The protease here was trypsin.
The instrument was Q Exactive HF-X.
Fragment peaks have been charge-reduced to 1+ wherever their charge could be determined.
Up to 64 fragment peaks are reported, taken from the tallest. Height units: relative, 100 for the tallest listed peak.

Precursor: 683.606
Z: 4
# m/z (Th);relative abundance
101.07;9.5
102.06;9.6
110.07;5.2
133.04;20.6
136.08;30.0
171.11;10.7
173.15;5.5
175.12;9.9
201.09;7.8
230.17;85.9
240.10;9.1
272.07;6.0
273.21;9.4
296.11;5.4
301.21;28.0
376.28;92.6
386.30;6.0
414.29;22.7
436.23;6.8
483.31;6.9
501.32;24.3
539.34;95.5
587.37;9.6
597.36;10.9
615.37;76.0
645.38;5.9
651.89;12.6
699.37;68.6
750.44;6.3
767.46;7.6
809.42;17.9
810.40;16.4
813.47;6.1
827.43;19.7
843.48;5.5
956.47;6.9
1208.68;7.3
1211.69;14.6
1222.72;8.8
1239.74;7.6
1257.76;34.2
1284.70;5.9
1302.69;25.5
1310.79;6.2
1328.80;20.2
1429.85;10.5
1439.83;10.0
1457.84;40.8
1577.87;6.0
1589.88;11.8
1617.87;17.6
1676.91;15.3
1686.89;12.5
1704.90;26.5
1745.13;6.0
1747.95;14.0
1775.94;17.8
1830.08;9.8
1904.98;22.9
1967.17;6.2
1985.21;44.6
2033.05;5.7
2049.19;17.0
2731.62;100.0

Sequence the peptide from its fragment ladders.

From precursor m/z 683.606 and charge 4+, the neutral mass comes to 2730.395 Da.

y ions in order from the C-terminus, measured from water plus a proton (19.018):
y1 376.28: +357.26 = K(+229.16)
y2 539.34: +163.06 = Y
y3 699.37: +160.03 = C(+57.02)
y4 827.43: +128.06 = Q
y5 956.47: +129.04 = E
Whole peptide (MH+) minus the last y ion: 1774.93 = a gap that this step does not resolve

b ladder, starting at 1.007 for a proton, read from the N-terminus:
b1 301.21: +300.20 = A with the terminal +229.16
b2 414.29: +113.08 = L/I
b3 501.32: +87.03 = S
b4 615.37: +114.05 = N
b6 813.47: +198.10 = a gap that may be P + T (this step gives no order)
b8 1257.76: +444.29 = a gap that may be K(+229.16) + S (this step gives no order)
b9 1328.80: +71.04 = A
b10 1457.84: +129.04 = E
b11 1617.87: +160.03 = C(+57.02)
b12 1704.90: +87.03 = S
b13 1775.94: +71.04 = A
b14 1904.98: +129.04 = E
b15 2033.05: +128.07 = Q
(MH+ - H2O) less the final b ion: 680.34 = a gap that this step does not resolve

Partial sequence: [TMT6plex]-ALSN<198.10><444.29>AEC[Carbamidomethyl]SAEQC[Carbamidomethyl]YK[TMT6plex]. L stands for leucine or isoleucine, which have the same mass.

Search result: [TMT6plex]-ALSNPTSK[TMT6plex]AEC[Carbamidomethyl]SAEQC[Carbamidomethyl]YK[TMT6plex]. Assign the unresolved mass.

198.10: PT, 198.100 by calculation
444.29: SK[TMT6plex], 444.290 by calculation
Peptide mass: 2730.393 Da (calculated).

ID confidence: 0.99
Peak labels: 539.34 = y2; 376.28 = y1; 230.17 = whole tag; 615.37 = b4; 699.37 = y3; 1457.84 = b10; 1257.76 = b8; 136.08 = Y immonium; 301.21 = b1; 1704.90 = b12; 501.32 = b3; 1904.98 = b14; 414.29 = b2; 133.04 = C(cam) immonium; 1328.80 = b9; 827.43 = y4; 809.42 = y4-H2O; 1775.94 = b13; 1617.87 = b11; 810.40 = y4-NH3; 1676.91 = a12; 1747.95 = a13; 1686.89 = b12-H2O; 1589.88 = a11; 597.36 = b4-H2O; 1429.85 = a10; 1439.83 = b10-H2O; 587.37 = a4; 102.06 = E immonium; 101.07 = Q immonium; 273.21 = a1; 201.09 = internal AE; 1239.74 = b8-H2O; 956.47 = y5; 483.31 = b3-H2O; 1310.79 = b9-H2O; 813.47 = b6; 386.30 = a2; 645.38 = internal SK[TMT6plex]AE; 2033.05 = b15; 843.48 = internal PTSK[TMT6plex]AE